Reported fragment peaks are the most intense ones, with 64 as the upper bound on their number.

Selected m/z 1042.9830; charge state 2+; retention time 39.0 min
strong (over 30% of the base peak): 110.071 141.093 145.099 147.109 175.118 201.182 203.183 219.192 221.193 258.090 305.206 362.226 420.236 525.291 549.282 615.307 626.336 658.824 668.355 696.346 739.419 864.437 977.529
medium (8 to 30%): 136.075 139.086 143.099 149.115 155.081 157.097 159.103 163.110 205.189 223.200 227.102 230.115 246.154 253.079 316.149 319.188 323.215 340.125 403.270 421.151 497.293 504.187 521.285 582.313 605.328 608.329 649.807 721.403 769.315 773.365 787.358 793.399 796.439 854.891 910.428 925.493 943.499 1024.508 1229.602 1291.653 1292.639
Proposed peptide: (itraq8)-DEFPALHDSPC(cam)YTQT
Assignment confidence: confident, 99%
Mods: an iTRAQ 8-plex tag on the N-terminus and carbamidomethylation on C11
Mass error: +2.4 ppm
Bonds covered: 9 of 14
From protein: C-type lectin (C7M84_006995, A0A3R7MEV3)
Position in protein: 147-161
Organism: Penaeus vannamei
Termini: one end was not made by the enzyme
Annotation: 110.07 -> imm(H), 136.08 -> imm(Y), 230.12 -> y2-H2O, 340.13 -> int HDS, 420.24 -> b1, 421.15 -> int PC(cam)Y, 521.29 -> a2, 549.28 -> b2, 615.31 -> b8++, 649.81 -> b9-H2O++, 658.82 -> b9++, 668.36 -> a3, 696.35 -> b3, 769.32 -> y6, 787.36 -> b11++, 793.40 -> b4, 864.44 -> b5, 910.43 -> b13-H2O++, 977.53 -> b6, 1229.60 -> b8

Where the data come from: Sample: Penaeus vannamei. The sample: material: hepatopancreas; treatment: white spot syndrome virus infection; time: 12 h post infection. Peptides were generated by digestion with trypsin. Acquisition instrument: Q Exactive HF.